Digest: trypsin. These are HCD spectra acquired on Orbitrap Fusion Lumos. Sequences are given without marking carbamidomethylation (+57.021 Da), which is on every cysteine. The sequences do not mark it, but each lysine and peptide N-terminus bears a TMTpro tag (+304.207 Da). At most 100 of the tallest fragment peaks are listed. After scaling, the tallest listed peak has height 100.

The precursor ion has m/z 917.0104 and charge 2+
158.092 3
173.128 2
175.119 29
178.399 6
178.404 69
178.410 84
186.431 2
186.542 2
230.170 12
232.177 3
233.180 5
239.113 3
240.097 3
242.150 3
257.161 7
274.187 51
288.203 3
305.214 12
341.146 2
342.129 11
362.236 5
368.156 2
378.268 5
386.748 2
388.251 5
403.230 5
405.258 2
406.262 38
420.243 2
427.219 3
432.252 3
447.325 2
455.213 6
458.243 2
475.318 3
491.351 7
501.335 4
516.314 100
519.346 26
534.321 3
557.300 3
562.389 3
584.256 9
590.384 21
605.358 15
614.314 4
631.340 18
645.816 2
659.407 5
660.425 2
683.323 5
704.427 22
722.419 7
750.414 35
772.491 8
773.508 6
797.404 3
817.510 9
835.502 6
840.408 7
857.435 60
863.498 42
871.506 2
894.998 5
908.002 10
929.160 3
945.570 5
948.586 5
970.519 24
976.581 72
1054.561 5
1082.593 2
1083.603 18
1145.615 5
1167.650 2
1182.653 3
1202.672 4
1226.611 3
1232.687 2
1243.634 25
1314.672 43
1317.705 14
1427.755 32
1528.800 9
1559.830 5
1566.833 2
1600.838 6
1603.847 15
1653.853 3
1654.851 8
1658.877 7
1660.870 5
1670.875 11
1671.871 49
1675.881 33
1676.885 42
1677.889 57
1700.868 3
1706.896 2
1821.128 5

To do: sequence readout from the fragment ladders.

The precursor's neutral mass is 1832.006 Da, given m/z 917.0104 and charge 2+.

y series read C-terminus first; origin at water plus a proton (19.018):
y1 175.119: +156.101 = R
y2 274.187: +99.068 = V
y3 403.230: +129.043 = E
y4 516.314: +113.084 = L/I
y5 631.340: +115.026 = D
y7 857.435: +226.095 = maybe E + P; order not shown
y8 970.519: +113.084 = L/I
y9 1083.603: +113.084 = L/I
y10 1243.634: +160.031 = C(+57.02)
y11 1314.672: +71.038 = A
y12 1427.755: +113.083 = L/I
Final y -> MH+: 405.26 = T with the terminal +304.21

The b series is read from the N-terminus and starts from a proton (1.007):
b1 406.262: +405.255 = T with the terminal +304.21
b2 519.346: +113.084 = L/I
b3 590.384: +71.038 = A
b4 750.414: +160.030 = C(+57.02)
b5 863.498: +113.084 = L/I
b6 976.581: +113.083 = L/I
b8 1202.672: +226.091 = maybe E + P; order not shown
b9 1317.705: +115.033 = D
b11 1559.830: +242.125 = maybe E + L/I; order not shown
From the final b ion to the whole peptide (MH+ minus water): 255.17 = maybe R + V; order not shown

These steps get as far as TLACLL(226.091 Da)DLEVR, leaving the gaps open. Each L may be isoleucine.

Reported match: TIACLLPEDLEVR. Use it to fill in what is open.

226.091: PE, 226.095 by calculation
The peptide's calculated mass is 1832.004 Da.

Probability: 0.99
Matched peaks: y1-NH3+ 158.092, y1+ 175.119, y2-NH3+ 257.161, y2+ 274.187, intact tag 305.214, int. PED 342.129, a1+ 378.268, y3+ 403.230, b1+ 406.262, int. LPED 455.213, int. IACL 458.243, a2+ 491.351, b2-H2O+ 501.335, y4+ 516.314, b2+ 519.346, a3+ 562.389, int. PEDLE 584.256, b3+ 590.384, y5-NH3+ 614.314, y5+ 631.340, int. PEDLEV 683.323, a4+ 722.419, b4+ 750.414, a5+ 835.502, y7-NH3+ 840.408, y7+ 857.435, b5+ 863.498, prec-H2O++ 908.002, a6+ 948.586, y8+ 970.519, b6+ 976.581, y9+ 1083.603, b8+ 1202.672, y10-NH3+ 1226.611, y10+ 1243.634, y11+ 1314.672, b9+ 1317.705, y12+ 1427.755, b11+ 1559.830
Further peaks fit a co-eluting peptide: QTAVLQQQVTVNTEELKGTEVQLTELR (4+, m/z 916.77): y2+ 288.203, b2+ 534.321, b3+ 605.358, b4+ 704.427, b5+ 817.510, b6+ 945.570, y10+ 1145.615